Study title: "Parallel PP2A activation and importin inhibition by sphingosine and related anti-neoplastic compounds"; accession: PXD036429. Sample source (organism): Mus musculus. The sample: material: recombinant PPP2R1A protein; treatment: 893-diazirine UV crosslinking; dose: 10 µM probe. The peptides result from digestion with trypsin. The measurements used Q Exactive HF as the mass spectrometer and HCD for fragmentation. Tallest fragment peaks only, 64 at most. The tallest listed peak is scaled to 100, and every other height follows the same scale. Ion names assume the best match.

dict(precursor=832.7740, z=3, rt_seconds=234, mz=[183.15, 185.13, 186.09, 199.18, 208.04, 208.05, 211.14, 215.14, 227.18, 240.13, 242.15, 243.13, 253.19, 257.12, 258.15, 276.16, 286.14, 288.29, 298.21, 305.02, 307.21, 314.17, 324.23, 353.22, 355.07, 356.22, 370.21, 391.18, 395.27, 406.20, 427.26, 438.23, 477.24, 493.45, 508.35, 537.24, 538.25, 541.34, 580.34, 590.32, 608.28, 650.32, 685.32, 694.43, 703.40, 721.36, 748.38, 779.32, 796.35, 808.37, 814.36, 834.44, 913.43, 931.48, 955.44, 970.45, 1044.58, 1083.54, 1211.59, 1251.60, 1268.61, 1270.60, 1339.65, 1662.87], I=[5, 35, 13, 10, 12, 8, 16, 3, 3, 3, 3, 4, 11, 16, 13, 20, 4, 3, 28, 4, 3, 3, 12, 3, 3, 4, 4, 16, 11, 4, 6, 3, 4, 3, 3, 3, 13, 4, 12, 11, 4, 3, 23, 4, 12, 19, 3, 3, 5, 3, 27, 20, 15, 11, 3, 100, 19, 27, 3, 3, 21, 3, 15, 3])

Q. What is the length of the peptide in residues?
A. It contains 22 residues.

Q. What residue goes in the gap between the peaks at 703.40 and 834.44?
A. Gap: 131.04 | Match: methionine (M) | Residue mass: 131.04

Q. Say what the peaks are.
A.
* 276.16 = y2 +EK
* 391.18 = y3 +D
* 538.25 = y4 +F
* 685.32 = y5 +F
* 814.36 = y6 +E
* 913.43 = y7 +V
* 970.45 = y8 +G
* 1083.54 = y9 +L
* 1211.59 = y10 +Q
* 1268.61 = y11 +G
* 1339.65 = y12 +A
* 1662.87 = y15 +PLL
* 185.13 = b2 +LA
* 298.21 = b3 +I
* 703.40 = b6 +IEY
* 834.44 = b7 +M
* 1044.58 = b9 +PL
* 258.15 = y2-H2O
* 796.35 = y6-H2O
* 1251.60 = y11-NH3
* 183.15 = internal PL-CO
* 186.09 = internal GQ
* 199.18 = internal II-CO
* 211.14 = internal PL
* 215.14 = internal IE-CO
* 227.18 = internal II
* 242.15 = internal QL
* 243.13 = internal IE
* 257.12 = internal AGQ
* 286.14 = internal GVE
* 324.23 = internal PLL
* 356.22 = internal IIE
* 370.21 = internal LAGQ
* 395.27 = internal PLLA
* 406.20 = internal IEY
* 427.26 = internal AIIE
* 537.24 = internal IEYM
* 580.34 = internal PLLAGQ

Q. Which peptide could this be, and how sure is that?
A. LAIIEYMPLLAGQLGVEFFDEK
Reliability: very high, 98%
Could also be: none